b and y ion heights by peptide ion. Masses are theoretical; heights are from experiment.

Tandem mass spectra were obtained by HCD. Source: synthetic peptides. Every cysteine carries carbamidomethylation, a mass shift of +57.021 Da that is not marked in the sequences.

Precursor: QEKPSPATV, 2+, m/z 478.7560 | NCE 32
118.086	50	y1+
219.134	100	y2+
258.108	9	b2+
334.174	6	b6++
369.693	10	b7++
387.224	14	y4+
420.217	7	b8++
483.256	2	b4+
570.288	10	b5+
571.309	5	y6+
667.341	3	b6+
699.404	12	y7+
738.378	24	b7+
828.446	5	y8+
839.426	8	b8+

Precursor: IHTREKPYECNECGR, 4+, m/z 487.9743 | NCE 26
175.119	4	y1+
196.589	5	y3++
232.140	36	y2+
251.150	15	b2+
261.110	3	y4++
318.132	3	y5++
342.522	2	b8+++
352.198	1	b3+
383.222	2	b6++
385.537	7	b9+++
392.171	100	y3+
398.147	5	y6++
438.880	20	b10+++
476.894	14	b11+++
513.280	3	b8++
519.909	27	b12+++
521.214	47	y4+
566.916	19	y13+++
577.801	17	b9++
592.259	3	b14+++
612.602	40	y14+++
635.257	25	y5+
637.342	2	b5+
657.817	27	b10++
714.838	34	b11++
765.437	2	b6+
779.359	14	b12++
795.287	6	y6+

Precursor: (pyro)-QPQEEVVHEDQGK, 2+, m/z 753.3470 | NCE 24
147.113	9	y1+
204.134	23	y2+
209.092	5	b2+
332.193	45	y3+
337.151	36	b3+
447.220	20	y4+
456.233	1	y8++
466.193	29	b4+
520.754	4	y9++
576.262	39	y5+
585.275	10	y10++
595.236	52	b5+
649.305	20	y11++
680.294	1	b12++
694.304	47	b6+
697.831	2	y12++
713.321	100	y6+
793.373	14	b7+
812.390	66	y7+
911.458	34	y8+
930.432	20	b8+
1040.501	18	y9+
1059.474	14	b9+
1169.543	7	y10+
1174.501	36	b10+
1297.602	2	y11+
1302.560	12	b11+
1359.581	8	b12+

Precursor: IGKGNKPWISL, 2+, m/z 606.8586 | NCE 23
219.134	36	y2+
299.208	7	b3+
497.795	100	b9++
521.806	36	y9++
541.311	57	b10++
550.317	57	y10++
598.367	57	b6+
615.350	21	y5+
881.499	21	b8+
914.509	29	y8+
994.583	29	b9+